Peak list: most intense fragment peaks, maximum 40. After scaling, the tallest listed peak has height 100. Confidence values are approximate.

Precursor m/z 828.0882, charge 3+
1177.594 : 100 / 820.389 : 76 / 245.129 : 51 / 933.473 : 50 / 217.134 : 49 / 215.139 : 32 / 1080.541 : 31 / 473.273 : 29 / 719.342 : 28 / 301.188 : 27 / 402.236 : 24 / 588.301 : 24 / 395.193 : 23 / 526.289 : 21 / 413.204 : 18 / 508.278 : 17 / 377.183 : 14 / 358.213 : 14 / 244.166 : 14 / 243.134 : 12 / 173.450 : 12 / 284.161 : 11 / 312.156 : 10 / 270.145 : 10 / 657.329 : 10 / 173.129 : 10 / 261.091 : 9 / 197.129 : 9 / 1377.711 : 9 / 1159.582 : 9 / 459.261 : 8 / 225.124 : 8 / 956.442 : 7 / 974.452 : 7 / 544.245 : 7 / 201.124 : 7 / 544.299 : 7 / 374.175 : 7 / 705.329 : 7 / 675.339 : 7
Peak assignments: 173.13 internal LS-CO, 201.12 internal LS, 215.14 a2, 217.13 internal PF-CO, 225.12 b2-H2O, 243.13 b2, 244.17 y2, 245.13 internal PF, 261.09 internal ME, 284.16 y3-NH3, 301.19 y3, 312.16 b3-H2O, 358.21 internal LPF, 374.18 internal LME, 402.24 y4, 413.20 b4-H2O, 459.26 internal PFIT, 473.27 y5, 526.29 b5-H2O, 544.30 b5, 588.30 y6, 657.33 b6-H2O, 675.34 b6, 705.33 internal PFITMD, 719.34 y7, 820.39 y8, 933.47 y9, 974.45 b9-H2O, 1080.54 y10, 1159.58 y11-H2O, 1177.59 y11, 1377.71 y13
First choice: ELSTLMETSISLPFITMDATGPK
Confidence: 0.99
Modified residues: none; Chemical formula: C109H180N24O37S2; Precursor error: +1.8 ppm; Intensity explained: 88%; Cleavages seen: 14 of 22; Measured neutral mass: 2481.243 Da; Residues the ladder does not order: E1-L2, S3-L5, E7-I10, S11-L12, P22-K23

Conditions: The origin of the sample is Fusobacterium nucleatum subsp. nucleatum ATCC 23726. Conditions of this sample: strain: ATCC 23726; material: cells; genome: NZ_CP028109.1. The protease used was trypsin. Fragmentation: HCD; instrument: Orbitrap Fusion.